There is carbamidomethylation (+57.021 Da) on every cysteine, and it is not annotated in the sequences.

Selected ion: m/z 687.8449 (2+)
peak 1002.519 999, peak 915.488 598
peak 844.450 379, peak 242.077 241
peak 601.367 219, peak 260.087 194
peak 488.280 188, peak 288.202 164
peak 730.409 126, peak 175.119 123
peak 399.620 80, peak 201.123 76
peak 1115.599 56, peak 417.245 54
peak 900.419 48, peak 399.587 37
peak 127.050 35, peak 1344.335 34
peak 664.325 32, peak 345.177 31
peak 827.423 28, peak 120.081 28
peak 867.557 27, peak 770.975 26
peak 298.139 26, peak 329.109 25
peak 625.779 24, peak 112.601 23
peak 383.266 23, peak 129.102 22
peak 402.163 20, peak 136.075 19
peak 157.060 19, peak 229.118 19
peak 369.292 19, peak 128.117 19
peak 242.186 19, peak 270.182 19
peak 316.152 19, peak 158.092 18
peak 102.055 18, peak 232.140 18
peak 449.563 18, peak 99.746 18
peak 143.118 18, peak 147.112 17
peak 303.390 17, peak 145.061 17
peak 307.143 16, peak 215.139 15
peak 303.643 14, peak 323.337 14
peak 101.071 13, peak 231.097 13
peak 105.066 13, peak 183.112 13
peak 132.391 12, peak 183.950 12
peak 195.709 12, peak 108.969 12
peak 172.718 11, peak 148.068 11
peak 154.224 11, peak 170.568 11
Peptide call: GSDLSANEIAELR
Probability correct: 99%
Intensity explained: 81%
From protein: Vacuolar protein-sorting-associated protein 36 (G4VK07)
Measured neutral mass: 1373.675 Da
Stretches of unproven order: G1-S2
Assigned peaks: 102.06 -> imm(E); 127.05 -> b2-H2O; 145.06 -> b2; 158.09 -> y1-NH3; 175.12 -> y1; 183.11 -> internal-LS-H2O; 201.12 -> internal-LS; 229.12 -> internal-DL; 242.08 -> b3-H2O; 260.09 -> b3; 288.20 -> y2; 298.14 -> internal-SDL-H2O; 316.15 -> internal-SDL; 402.16 -> internal-SANE; 417.25 -> y3; 488.28 -> y4; 601.37 -> y5; 730.41 -> y6; 827.42 -> y7-NH3; 844.45 -> y7; 915.49 -> y8; 1002.52 -> y9; 1115.60 -> y10

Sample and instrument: Species: Schistosoma mansoni. The peptides result from digestion with trypsin. Source instrument: Q Exactive HF.